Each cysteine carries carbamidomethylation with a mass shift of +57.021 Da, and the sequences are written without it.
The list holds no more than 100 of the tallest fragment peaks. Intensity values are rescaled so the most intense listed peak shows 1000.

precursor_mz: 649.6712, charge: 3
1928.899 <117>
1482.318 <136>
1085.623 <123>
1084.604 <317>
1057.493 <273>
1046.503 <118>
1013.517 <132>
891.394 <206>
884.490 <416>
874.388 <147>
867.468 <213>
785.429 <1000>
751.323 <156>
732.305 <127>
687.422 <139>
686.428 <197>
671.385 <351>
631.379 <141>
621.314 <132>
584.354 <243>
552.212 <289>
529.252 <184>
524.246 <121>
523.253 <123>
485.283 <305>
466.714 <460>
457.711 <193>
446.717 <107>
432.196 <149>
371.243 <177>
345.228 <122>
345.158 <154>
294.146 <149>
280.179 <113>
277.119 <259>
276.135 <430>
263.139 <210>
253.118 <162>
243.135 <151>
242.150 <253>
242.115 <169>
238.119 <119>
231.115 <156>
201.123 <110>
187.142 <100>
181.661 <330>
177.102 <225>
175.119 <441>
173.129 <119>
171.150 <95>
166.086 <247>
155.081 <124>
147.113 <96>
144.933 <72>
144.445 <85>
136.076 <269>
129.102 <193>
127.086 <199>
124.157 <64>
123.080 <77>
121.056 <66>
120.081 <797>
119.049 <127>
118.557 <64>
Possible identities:
  M[Oxidation]AADFPTISLVNSVNPVR: 99%
Elemental formula: C85H139N23O27S | Calculated monoisotopic mass: 1945.9931 Da | Mass error: -0.7 ppm | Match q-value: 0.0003 | Protein's organism: Mycobacterium tuberculosis | Neutral mass: 1945.992 Da
Fragment assignments:
mz,ion
120.08,immonium F
155.08,b2-CH4SO
175.12,y1
371.24,y3
485.28,y4
552.21,b5
584.35,y5
671.39,y6
732.31,b7-H2O
785.43,y7
867.47,y8-NH3
884.49,y8
1084.60,y10

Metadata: The sample was taken from Mycobacterium tuberculosis H37Rv. The study uses induction of the ribosome-stalling toxin VapC4 in Mycobacterium tuberculosis to find newly synthesized proteins and help annotate open reading frames. A vapC4 expression plasmid was induced (or not) with anhydrotetracycline in a parental strain and a vapBC4 deletion strain, and nascent proteins were labelled and enriched. Digestion was done with trypsin. MS instrument: Orbitrap Eclipse.